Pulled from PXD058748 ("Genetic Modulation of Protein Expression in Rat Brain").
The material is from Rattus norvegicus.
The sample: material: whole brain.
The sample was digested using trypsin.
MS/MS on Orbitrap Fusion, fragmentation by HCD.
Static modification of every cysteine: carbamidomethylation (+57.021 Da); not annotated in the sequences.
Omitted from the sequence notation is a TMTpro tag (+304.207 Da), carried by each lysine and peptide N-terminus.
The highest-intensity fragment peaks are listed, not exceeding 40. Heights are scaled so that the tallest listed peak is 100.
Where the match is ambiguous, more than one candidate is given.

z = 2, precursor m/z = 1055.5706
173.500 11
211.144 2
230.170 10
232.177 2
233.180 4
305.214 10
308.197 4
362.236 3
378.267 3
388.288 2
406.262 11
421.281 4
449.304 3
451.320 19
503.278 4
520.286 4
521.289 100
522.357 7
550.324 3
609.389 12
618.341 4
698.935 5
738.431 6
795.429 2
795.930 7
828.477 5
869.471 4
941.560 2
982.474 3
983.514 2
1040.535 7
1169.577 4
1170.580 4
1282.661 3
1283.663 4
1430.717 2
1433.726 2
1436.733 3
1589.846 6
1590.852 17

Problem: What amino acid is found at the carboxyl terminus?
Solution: Lysine, K.

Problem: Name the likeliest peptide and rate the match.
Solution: TDPPIIEGNMESAK (99%)

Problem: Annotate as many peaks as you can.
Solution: {"211.14": "int. PI", "305.21": "cleaved tag", "308.20": "int. PPI", "378.27": "a1", "406.26": "b1", "421.28": "int. PPII", "451.32": "y1", "503.28": "b2-18", "521.29": "b2", "522.36": "y2", "550.32": "int. PPIIE", "609.39": "y3", "618.34": "b3", "738.43": "y4", "795.43": "y12(2+)", "828.48": "b5", "869.47": "y5", "941.56": "b6", "983.51": "y6", "1040.54": "y7", "1169.58": "y8", "1170.58": "y8+i", "1282.66": "y9", "1283.66": "y9+i", "1589.85": "y12"}

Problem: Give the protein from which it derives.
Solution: Contactin-1 (Cntn1, Q63198), residues 656 to 669.

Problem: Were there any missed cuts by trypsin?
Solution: Count: 0.

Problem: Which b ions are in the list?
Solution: b1, b2, b3, b5 and b6.